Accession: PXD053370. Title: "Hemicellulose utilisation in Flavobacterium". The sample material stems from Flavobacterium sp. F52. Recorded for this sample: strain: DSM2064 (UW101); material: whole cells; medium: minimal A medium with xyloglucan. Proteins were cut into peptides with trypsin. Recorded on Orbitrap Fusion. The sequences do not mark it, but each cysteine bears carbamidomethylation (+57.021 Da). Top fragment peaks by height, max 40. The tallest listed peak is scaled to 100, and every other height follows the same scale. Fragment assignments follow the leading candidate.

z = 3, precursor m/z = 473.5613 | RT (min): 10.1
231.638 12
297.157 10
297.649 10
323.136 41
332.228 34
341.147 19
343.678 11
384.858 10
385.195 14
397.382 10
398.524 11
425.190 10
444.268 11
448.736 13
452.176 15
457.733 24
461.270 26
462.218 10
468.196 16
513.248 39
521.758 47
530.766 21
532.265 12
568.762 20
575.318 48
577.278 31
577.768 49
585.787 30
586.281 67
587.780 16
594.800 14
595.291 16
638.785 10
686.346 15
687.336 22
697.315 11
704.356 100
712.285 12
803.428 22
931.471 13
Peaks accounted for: 332.228 y3 | 341.147 b3-H2O | 343.678 y6-H2O++ | 457.733 y8-NH3++ | 461.270 y4 | 521.758 y9-H2O++ | 530.766 y9++ | 575.318 y5 | 585.787 y10-H2O++ | 586.281 y10-NH3++ | 594.800 y10++ | 686.346 y6-H2O | 687.336 y6-NH3 | 697.315 b6-H2O | 704.356 y6 | 803.428 y7 | 931.471 y8
Candidate peptides:
#1 ETQEQVENEGKK 0.99
Modifications: none | Theoretical neutral mass: 1417.6685 Da | Precursor mass error: -4.5 ppm | Share of listed intensity explained: 57% | Neutral mass: 1417.662 Da | Order taken from the database: E1-T2, G10-K12